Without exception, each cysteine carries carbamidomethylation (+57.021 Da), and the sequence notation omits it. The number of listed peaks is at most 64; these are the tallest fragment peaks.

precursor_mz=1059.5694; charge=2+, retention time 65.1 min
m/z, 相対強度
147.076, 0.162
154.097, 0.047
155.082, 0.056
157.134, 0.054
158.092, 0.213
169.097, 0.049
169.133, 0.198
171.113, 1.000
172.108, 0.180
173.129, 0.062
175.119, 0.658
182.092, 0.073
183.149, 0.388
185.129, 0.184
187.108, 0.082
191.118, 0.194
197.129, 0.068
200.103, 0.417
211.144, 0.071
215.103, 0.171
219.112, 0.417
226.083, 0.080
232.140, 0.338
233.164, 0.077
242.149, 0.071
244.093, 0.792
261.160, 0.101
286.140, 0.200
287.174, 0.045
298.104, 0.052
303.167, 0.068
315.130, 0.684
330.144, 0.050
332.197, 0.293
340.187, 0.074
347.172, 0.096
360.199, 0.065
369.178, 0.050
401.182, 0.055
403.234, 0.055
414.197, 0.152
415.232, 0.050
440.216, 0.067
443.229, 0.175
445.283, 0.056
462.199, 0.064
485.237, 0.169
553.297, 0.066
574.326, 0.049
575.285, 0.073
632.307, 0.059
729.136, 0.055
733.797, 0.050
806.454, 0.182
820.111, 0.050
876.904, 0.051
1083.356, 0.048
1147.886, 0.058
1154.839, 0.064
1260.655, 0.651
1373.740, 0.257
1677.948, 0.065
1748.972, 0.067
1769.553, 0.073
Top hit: AVDQAFLLPIEDVFSIQGR [99%]
Calculated mass: 2117.1157 Da | Explained intensity: 49% | Backbone bonds with an ion: 11 of 18 | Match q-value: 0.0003 | Organism: Vibrio anguillarum | Measured neutral mass: 2117.124 Da | Stretches of unproven order: A1-V2, P9-D12, V13-I16
Marked peaks: 158.092 y1-NH3 | 171.113 b2 | 175.119 y1 | 232.140 y2 | 286.140 b3 | 315.130 internal-DQA | 332.197 internal-AFL | 340.187 internal-PIE | 347.172 internal-QAF | 360.199 y3 | 414.197 b4 | 445.283 internal-AFLL | 462.199 internal-DQAF | 485.237 b5 | 632.307 b6 | 806.454 y7 | 1260.655 y11 | 1373.740 y12

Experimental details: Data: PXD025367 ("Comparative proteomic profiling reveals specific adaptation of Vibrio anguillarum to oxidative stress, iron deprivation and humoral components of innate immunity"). The sample analysed here came from Vibrio anguillarum. Enzyme used for proteolysis: trypsin. Mass spectrometer: Q Exactive. Fragmentation method: HCD.